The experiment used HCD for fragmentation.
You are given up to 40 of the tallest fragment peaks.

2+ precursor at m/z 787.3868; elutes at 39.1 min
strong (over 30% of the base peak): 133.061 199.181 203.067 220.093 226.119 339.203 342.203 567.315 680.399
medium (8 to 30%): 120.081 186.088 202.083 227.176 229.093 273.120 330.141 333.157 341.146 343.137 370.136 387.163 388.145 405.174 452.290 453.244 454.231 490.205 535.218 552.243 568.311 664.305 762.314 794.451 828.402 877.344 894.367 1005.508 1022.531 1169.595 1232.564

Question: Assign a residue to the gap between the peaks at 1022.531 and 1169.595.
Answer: It works out to 147.064, which fits phenylalanine (F) (residue mass 147.068).

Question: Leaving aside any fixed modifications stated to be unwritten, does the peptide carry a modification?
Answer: No, nothing to report.

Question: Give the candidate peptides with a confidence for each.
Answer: ILDPQINNNFGQSN (prob. 99%)

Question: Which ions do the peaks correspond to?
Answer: 120.081 -> immonium F, 133.061 -> y1, 186.088 -> int(GQ), 199.181 -> a2, 202.083 -> y2-18, 203.067 -> y2-17, 220.093 -> y2, 226.119 -> int(PQ), 227.176 -> b2, 229.093 -> int(NN), 273.120 -> int(GQS), 330.141 -> y3-18, 333.157 -> int(FGQ), 339.203 -> int(PQI), 341.146 -> int(DPQ), 342.203 -> b3, 343.137 -> int(NNN), 387.163 -> y4-18, 388.145 -> y4-17, 405.174 -> y4, 453.244 -> int(PQIN), 454.231 -> int(LDPQ), 490.205 -> int(NNNF), 535.218 -> y5-17, 552.243 -> y5, 567.315 -> b5, 680.399 -> b6, 762.314 -> y7-18, 877.344 -> y8-17, 894.367 -> y8, 1005.508 -> b9-17, 1022.531 -> b9, 1169.595 -> b10, 1232.564 -> y11

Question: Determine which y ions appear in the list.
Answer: y1, y2, y4, y5, y8 and y11.

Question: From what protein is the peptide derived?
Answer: Transmembrane protease serine 11A (TMPRSS11A, Q6ZMR5), residues 57 to 70.

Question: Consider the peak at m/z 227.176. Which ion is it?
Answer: The peak at m/z 227.176 belongs to b2, i.e. the first 2 residues (IL), charge 1+.